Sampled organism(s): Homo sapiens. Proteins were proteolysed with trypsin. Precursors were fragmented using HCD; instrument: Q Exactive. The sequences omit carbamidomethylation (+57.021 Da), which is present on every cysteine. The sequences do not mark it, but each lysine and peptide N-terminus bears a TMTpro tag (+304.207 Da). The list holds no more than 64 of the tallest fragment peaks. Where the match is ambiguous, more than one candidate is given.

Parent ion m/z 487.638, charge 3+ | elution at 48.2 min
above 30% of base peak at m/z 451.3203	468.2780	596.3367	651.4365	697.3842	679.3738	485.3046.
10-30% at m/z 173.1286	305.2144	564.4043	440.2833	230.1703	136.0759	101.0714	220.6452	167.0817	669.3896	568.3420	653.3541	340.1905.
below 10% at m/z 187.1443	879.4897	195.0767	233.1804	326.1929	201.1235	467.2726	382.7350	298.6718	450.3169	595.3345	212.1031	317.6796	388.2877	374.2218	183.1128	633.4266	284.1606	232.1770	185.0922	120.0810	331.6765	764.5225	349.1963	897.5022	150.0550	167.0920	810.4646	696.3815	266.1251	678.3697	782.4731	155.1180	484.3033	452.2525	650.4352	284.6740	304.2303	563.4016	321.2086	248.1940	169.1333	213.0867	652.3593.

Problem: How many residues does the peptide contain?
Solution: Residues: 7.

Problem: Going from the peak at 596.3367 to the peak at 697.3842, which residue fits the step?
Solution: Subtraction gives 101.0475, which matches the residue mass of threonine (T) (101.0477).

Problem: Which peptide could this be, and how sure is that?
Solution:
* YQTLSLK (99%)

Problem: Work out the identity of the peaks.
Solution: [(101.07, "immonium Q"), (136.08, "immonium Y"), (173.13, "internal-LS-CO"), (183.11, "internal-LS-H2O"), (201.12, "internal-LS"), (305.21, "cleaved tag"), (440.28, "a1"), (451.32, "y1"), (468.28, "b1"), (564.40, "y2"), (568.34, "a2"), (596.34, "b2"), (633.43, "y3-H2O"), (651.44, "y3"), (669.39, "a3"), (679.37, "b3-H2O"), (697.38, "b3"), (764.52, "y4"), (782.47, "a4"), (810.46, "b4"), (879.49, "b5-H2O"), (897.50, "b5")]

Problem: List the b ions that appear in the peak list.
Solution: b1, b2, b3, b4 and b5.

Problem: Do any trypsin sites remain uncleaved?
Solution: No missed cleavages.